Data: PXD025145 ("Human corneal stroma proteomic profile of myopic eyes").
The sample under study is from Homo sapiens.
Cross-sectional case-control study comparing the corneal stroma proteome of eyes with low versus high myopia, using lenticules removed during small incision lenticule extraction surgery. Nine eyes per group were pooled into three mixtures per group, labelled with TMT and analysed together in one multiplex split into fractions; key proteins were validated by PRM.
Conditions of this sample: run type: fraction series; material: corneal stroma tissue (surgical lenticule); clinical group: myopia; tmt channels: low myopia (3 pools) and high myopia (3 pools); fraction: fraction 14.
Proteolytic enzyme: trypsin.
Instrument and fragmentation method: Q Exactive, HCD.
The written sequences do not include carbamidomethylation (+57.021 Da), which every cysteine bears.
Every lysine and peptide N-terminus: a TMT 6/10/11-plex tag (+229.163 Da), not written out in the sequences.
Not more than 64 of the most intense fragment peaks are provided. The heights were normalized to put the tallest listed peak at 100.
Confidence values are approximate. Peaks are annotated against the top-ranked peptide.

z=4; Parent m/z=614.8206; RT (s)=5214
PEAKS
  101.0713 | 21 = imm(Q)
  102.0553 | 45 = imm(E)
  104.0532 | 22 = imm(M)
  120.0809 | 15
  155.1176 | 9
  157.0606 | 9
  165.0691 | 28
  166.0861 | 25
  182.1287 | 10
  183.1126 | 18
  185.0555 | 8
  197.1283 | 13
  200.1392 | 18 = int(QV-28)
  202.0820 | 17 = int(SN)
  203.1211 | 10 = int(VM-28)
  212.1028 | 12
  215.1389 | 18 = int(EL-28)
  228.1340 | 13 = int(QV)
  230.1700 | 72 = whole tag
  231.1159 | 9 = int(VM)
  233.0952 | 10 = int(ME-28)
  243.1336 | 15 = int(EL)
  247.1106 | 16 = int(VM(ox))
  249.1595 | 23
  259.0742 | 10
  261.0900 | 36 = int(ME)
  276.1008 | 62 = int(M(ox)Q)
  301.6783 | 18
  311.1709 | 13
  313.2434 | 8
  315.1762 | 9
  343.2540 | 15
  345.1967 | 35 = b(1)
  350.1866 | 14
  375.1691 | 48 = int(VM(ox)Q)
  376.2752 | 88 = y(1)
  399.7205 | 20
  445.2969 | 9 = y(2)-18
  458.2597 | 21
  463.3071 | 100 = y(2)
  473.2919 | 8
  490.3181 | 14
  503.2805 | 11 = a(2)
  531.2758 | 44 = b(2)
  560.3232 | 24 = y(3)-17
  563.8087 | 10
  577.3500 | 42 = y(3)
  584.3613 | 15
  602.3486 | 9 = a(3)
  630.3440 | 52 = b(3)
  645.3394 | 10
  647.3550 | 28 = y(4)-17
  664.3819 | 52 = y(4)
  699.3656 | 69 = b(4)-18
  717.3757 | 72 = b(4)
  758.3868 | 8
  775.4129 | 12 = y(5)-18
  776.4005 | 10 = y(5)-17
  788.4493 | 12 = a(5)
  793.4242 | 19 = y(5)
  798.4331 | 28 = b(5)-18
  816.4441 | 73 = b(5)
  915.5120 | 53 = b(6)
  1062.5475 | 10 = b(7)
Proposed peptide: DWVSVVM(ox)QVMELESNSK via the M+1 peak
Confidence: 95%
Next best: DWVSVVMQVM(ox)ELESNSK via the M+1 peak (5%)
Chemical formula: C101[13C]8H177N23[15N]2O34S2
Theoretical neutral mass: 2454.2540 Da
Backbone bonds with an ion: 12 of 16
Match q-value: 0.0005
Protein match: Angiopoietin-related protein 7 (ANGPTL7, O43827)
Species: Homo sapiens
Precursor neutral mass: 2455.253 Da (M+1 peak)